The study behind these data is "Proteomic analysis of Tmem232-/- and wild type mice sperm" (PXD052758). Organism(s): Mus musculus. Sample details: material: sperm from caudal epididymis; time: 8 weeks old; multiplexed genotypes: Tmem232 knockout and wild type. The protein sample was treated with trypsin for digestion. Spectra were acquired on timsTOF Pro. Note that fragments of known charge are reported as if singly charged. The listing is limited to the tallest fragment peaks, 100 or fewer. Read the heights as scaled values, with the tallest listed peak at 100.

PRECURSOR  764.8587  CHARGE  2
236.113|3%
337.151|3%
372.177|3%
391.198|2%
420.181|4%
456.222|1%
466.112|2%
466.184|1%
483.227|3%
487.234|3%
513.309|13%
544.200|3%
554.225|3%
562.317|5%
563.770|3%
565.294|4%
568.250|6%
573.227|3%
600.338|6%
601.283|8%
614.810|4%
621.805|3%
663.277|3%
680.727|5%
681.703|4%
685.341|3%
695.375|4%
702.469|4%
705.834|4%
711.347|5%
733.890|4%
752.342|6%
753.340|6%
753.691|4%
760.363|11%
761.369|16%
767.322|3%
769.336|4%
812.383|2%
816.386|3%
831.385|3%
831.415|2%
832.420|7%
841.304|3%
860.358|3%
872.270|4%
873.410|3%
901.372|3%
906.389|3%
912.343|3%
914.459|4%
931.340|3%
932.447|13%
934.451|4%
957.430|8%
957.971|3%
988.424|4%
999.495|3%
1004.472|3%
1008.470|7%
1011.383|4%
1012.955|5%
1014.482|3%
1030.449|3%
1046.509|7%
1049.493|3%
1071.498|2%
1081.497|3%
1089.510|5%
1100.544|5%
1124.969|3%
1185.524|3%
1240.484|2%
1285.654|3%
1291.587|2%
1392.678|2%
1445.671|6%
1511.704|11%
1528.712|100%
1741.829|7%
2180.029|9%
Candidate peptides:
1. [Gln->pyro-Glu]-QKDQNTAC[Carbamidomethyl]SPLQR (confident)
Elemental formula: C61H101N21O23S; Precursor error: -4.7 ppm; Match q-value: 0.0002; Taxon: Mus musculus; Order taken from the database: Q1-Q4, P10-R13
Interpreted peaks: {"b3-H2O": 337.151, "y6-NH3 2+": 372.177, "b4-NH3": 466.184, "b4": 483.227, "y4": 513.309, "y5": 600.338, "y6": 760.363, "b7": 769.336, "y7": 831.415, "b8-NH3": 912.343, "y8-H2O": 914.459, "y8": 932.447, "y9": 1046.509}